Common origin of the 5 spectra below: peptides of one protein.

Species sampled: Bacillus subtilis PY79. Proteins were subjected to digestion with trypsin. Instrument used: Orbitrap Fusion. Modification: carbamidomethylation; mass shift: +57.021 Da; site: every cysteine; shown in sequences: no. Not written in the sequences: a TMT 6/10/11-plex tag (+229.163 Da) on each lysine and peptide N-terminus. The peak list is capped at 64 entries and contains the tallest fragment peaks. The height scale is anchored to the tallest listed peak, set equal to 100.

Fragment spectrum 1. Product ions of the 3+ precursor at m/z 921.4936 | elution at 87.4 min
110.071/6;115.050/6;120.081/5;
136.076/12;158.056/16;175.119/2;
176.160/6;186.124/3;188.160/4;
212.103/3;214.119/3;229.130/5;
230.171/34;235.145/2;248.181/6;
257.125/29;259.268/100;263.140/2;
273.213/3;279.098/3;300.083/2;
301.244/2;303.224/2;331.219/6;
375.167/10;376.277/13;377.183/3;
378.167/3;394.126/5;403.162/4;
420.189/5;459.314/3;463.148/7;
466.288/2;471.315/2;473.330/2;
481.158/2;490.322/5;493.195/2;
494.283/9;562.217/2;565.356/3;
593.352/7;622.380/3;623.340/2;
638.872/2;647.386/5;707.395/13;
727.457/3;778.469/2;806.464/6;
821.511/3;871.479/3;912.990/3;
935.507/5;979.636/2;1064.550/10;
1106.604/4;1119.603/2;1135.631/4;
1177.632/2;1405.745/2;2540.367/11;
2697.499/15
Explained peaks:
  376.28 y1
  331.22 b1
  494.28 b2
  593.35 b3
  707.40 b4
  806.46 b5
  935.51 b6
  1064.55 b7
  1177.63 b8
  1405.75 b10
  459.31 y2-CH4SO
  622.38 y3-CH4SO
  979.64 y4-CH4SO
  303.22 a1
  466.29 a2
  565.36 a3
  778.47 a5
  377.18 int. YVN
  136.08 imm(Y)
  230.17 intact tag
Leading candidate: TYVNVEEILDQADKYM(ox)K
Probability: 0.90
Alternatives: nothing close

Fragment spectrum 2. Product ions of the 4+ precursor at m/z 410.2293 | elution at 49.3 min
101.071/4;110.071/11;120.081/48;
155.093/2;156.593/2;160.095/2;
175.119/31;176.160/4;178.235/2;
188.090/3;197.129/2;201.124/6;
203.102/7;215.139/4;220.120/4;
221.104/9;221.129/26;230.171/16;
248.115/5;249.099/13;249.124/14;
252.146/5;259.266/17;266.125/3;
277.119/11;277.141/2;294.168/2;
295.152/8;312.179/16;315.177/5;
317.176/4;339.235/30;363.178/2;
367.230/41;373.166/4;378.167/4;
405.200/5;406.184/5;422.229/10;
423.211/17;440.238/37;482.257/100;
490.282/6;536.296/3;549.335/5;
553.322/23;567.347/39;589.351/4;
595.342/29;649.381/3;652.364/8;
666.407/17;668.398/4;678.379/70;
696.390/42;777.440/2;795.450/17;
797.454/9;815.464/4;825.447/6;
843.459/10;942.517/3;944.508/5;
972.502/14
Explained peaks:
  175.12 y1
  312.18 y2
  156.59 y2++
  440.24 y3
  553.32 y4
  666.41 y5
  795.45 y6
  942.52 y7
  367.23 b1
  482.26 b2
  595.34 b3
  696.39 b4
  843.46 b5
  422.23 b5++
  972.50 b6
  294.17 y2-H2O
  295.15 y2-NH3
  423.21 y3-NH3
  536.30 y4-NH3
  649.38 y5-NH3
  777.44 y6-H2O
  678.38 b4-H2O
  825.45 b5-H2O
  339.24 a1
  567.35 a3
  668.40 a4
  815.46 a5
  944.51 a6
  197.13 int. IT-H2O
  215.14 int. IT
  221.13 int. TF-CO
  249.12 int. TF
  266.13 int. QH
  277.12 int. FE
  378.17 int. TFE
  101.07 imm(Q)
  110.07 imm(H)
  120.08 imm(F)
  230.17 intact tag
Leading candidate: HDITFELIQHR
Probability: 0.99
Alternatives: nothing close

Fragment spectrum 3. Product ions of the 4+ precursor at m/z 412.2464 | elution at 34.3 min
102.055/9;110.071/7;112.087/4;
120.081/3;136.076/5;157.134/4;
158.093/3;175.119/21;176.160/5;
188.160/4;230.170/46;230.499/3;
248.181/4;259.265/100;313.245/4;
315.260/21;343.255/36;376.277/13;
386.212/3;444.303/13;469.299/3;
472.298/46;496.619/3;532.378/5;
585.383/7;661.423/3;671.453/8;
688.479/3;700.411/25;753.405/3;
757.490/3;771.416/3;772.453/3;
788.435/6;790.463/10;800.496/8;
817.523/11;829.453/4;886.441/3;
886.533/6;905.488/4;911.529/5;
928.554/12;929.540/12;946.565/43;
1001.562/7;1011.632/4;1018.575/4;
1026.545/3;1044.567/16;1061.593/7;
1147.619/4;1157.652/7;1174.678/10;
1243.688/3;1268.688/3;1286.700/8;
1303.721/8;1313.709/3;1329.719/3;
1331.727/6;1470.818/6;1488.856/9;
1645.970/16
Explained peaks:
  175.12 y1
  688.48 y3
  817.52 y4
  946.57 y5
  1061.59 y6
  1174.68 y7
  1303.72 y8
  343.26 b1
  472.30 b2
  585.38 b3
  700.41 b4
  829.45 b5
  158.09 y1-NH3
  671.45 y3-NH3
  800.50 y4-NH3
  928.55 y5-H2O
  929.54 y5-NH3
  1044.57 y6-NH3
  1157.65 y7-NH3
  1286.70 y8-NH3
  315.26 a1
  444.30 a2
  1645.97 parent
  772.45 int. EEKR
  102.06 imm(E)
  112.09 imm(R-NH3)
  230.17 intact tag
Leading candidate: LELDEEKRR
Probability: 0.99
Alternatives: nothing close

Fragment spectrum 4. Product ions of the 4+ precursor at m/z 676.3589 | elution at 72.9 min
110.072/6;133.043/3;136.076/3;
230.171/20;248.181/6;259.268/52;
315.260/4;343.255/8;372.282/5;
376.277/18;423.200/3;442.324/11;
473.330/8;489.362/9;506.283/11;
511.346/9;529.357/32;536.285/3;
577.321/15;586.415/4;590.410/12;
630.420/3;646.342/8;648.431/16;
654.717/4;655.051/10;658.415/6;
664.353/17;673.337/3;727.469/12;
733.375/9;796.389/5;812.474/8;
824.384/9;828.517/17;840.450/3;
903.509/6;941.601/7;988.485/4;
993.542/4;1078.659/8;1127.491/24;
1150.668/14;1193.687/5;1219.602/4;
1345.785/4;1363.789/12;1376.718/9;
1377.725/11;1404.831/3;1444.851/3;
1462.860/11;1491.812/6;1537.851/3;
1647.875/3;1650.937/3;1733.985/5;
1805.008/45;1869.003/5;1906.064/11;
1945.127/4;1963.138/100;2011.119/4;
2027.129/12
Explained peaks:
  376.28 y1
  489.36 y2
  590.41 y3
  727.47 y4
  828.52 y5
  941.60 y6
  1078.66 y7
  1193.69 y8
  1363.79 y10
  1462.86 y11
  506.28 b2
  577.32 b3
  664.35 b4
  824.38 b5
  1127.49 b8
  988.49 b16++
  1345.79 y10-H2O
  1444.85 y11-H2O
  646.34 b4-H2O
  796.39 a5
  423.20 int. GIDH
  110.07 imm(H)
  133.04 imm(C(cam))
  230.17 intact tag
Leading candidate: FEASCTSDIVGIDHLTHTLK
Probability: 0.99
Alternatives: nothing close

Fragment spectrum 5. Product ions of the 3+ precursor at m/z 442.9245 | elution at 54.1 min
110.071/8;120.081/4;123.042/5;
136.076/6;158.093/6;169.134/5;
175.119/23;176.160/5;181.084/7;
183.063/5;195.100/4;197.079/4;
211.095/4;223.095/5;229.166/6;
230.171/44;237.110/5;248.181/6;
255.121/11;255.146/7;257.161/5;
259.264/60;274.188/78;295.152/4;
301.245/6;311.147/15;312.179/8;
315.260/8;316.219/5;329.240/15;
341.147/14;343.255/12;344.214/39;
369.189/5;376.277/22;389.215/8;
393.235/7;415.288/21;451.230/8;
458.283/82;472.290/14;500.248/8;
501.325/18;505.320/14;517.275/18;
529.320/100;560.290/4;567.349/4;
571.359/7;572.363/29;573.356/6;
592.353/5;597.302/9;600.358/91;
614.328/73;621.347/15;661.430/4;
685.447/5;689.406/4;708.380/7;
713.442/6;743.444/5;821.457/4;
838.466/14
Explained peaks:
  175.12 y1
  274.19 y2
  389.22 y3
  517.28 y4
  614.33 y5
  343.26 b1
  458.28 b2
  529.32 b3
  600.36 b4
  713.44 b5
  158.09 y1-NH3
  257.16 y2-NH3
  500.25 y4-NH3
  597.30 y5-NH3
  315.26 a1
  501.33 a3
  572.36 a4
  685.45 a5
  341.15 int. PQD
  230.17 intact tag
Leading candidate: LDAALPQDVR
Probability: 0.99
Alternatives: nothing close

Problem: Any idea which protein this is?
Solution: Spore photoproduct lyase (splB, P37956).

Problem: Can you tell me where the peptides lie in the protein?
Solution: TYVNVEEILDQADKYMK (112-128), FEASCTSDIVGIDHLTHTLK (137-156), LDAALPQDVR (254-263), HDITFELIQHR (264-274), LELDEEKRR (292-300).

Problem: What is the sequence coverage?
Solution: Coverage = 67/342 residues = 20%.